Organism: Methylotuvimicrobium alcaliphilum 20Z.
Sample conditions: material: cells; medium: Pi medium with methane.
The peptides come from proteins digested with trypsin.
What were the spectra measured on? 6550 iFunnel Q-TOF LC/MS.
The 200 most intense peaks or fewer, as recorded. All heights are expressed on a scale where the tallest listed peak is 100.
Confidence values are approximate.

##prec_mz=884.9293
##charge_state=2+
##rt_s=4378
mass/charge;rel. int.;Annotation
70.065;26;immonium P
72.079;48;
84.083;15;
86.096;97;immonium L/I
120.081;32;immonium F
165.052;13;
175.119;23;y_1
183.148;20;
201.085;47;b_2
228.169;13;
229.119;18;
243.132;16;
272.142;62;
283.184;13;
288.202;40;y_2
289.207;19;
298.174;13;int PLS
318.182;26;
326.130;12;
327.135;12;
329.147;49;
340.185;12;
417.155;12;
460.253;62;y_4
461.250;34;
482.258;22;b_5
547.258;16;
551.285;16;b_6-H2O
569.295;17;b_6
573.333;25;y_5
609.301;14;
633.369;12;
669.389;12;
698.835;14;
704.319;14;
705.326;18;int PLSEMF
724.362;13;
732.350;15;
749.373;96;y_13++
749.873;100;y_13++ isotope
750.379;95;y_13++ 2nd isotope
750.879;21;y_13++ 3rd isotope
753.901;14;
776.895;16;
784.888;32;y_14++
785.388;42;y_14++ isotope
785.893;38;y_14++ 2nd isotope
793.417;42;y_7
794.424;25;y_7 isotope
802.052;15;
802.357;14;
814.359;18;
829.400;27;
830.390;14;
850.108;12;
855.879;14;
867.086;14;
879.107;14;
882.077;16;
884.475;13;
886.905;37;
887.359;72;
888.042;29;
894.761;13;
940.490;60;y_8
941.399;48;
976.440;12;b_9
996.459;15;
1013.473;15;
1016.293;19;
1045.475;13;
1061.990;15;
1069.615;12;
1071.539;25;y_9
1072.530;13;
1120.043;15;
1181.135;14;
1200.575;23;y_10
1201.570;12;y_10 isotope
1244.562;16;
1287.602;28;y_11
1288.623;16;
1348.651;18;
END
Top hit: AEAPLSEMFGYIGDLR [99%]
Precursor error: -3.5 ppm | Matched intensity: 50% | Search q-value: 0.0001 | From protein: Elongation factor G (fusA, G4T3R0) | Protein's organism: Methylotuvimicrobium alcaliphilum | Precursor neutral mass: 1767.844 Da